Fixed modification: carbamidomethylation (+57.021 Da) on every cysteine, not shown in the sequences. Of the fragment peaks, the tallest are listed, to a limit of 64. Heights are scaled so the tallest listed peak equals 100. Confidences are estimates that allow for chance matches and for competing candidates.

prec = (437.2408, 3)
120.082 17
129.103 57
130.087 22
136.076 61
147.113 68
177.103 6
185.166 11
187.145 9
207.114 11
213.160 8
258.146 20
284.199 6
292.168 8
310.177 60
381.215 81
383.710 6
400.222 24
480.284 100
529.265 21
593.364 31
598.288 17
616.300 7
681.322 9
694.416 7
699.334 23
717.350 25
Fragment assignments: y1 = 147.11, y2 = 310.18, y3 = 381.22, y4 = 480.28, y5 = 593.36, y6 = 694.42, b2 = 258.15, b4 = 400.22, b5 = 529.27, b6 = 616.30, b7 = 717.35, y1-H2O = 129.10, y1-NH3 = 130.09, y2-H2O = 292.17, b6-H2O = 598.29, b7-H2O = 699.33, internal LV-CO = 185.17, internal LV = 213.16, internal LVA = 284.20, immonium Y = 136.08
Best hit: KEAAESTLVAYK
ID confidence: very strong, 99%
Elemental formula: C58H96N14O20 | Mass error: +6.1 ppm | Bond coverage: 9 of 11 | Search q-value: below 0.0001 | Order taken from the database: K1-E2

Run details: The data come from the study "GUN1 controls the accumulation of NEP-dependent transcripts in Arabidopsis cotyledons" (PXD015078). This sample is of Arabidopsis thaliana origin. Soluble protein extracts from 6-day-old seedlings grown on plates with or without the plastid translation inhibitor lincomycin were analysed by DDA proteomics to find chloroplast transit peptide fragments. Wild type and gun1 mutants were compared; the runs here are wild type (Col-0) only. Recorded for this sample: strain: Col-0; genotype: wild type; material: seedlings (cotyledons); treatment: lincomycin; time: 6 days after sowing; extract: soluble protein fraction. Digestion enzyme: trypsin. MS/MS acquired on Q Exactive.